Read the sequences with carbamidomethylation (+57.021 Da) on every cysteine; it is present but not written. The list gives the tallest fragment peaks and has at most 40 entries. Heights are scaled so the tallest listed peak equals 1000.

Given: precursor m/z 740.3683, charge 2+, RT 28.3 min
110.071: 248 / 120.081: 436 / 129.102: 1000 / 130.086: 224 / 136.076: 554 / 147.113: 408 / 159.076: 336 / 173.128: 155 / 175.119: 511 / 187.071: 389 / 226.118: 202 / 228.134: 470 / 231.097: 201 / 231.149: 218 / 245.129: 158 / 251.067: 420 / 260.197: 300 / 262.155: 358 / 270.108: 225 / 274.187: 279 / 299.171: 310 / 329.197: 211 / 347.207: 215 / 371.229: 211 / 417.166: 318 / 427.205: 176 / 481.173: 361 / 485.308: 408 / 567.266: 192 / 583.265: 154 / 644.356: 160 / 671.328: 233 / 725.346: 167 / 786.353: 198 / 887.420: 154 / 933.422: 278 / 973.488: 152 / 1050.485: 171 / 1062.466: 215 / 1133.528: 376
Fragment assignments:
147.11 → y1
260.20 → y2
485.31 → y4
1133.53 → y9
567.27 → y9^2
347.21 → b3
129.10 → y1-H2O
130.09 → y1-NH3
371.23 → y3-NH3
329.20 → b3-H2O
120.08 → immonium F
Sequence: KAFPCFDEPQLK - probable
Modifications: only the fixed ones
Chemical formula: C68H102N16O19S
Calculated mass: 1478.7228 Da
Error: -0.5 ppm
Measured neutral mass: 1478.722 Da
Order not fixed by the main ion series: K1-F3, P4-E8, P9-Q10

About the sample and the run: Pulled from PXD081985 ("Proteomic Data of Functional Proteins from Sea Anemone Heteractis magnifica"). Proteins of the sea anemone Heteractis magnifica tentacle and column were profiled by integrating transcriptome and shotgun proteomics to catalogue venom and functional protein families. This deposit holds tissue proteome runs; the tissues were compared descriptively. For digestion, trypsin was used. Fragmentation by HCD; spectra measured on Q Exactive.